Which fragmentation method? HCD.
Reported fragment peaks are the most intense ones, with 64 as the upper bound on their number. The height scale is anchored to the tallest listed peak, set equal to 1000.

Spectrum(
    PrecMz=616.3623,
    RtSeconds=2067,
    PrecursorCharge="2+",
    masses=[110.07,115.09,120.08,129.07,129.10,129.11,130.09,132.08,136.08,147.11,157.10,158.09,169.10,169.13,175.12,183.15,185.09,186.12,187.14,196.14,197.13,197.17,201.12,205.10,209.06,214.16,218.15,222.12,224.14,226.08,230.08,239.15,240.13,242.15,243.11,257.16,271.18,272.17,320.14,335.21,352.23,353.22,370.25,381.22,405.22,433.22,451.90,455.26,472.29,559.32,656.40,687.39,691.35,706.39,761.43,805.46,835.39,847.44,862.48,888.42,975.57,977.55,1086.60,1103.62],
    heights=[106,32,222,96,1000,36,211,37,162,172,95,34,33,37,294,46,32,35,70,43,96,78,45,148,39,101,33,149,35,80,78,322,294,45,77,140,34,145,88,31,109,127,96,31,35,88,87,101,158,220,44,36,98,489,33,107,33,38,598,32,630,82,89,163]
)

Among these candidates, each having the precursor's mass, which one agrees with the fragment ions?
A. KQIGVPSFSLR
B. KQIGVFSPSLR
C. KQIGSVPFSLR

B = KQIGVFSPSLR.

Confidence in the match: 99%
Annotated peaks:
- 175.12: y1+
- 472.29: y4+
- 559.32: y5+
- 706.39: y6+
- 805.46: y7+
- 862.48: y8+
- 975.57: y9+
- 1103.62: y10+
- 257.16: b2+
- 370.25: b3+
- 158.09: y1-NH3+
- 271.18: y2-NH3+
- 455.26: y4-NH3+
- 1086.60: y10-NH3+
- 239.15: b2-H2O+
- 240.13: b2-NH3+
- 352.23: b3-H2O+
- 353.22: b3-NH3+
- 129.10: internal GV-CO
- 157.10: internal GV
- 185.09: internal SP
- 201.12: internal SL
- 214.16: internal QI-CO
- 242.15: internal QI
- 120.08: imm(F)
- 129.11: imm(R)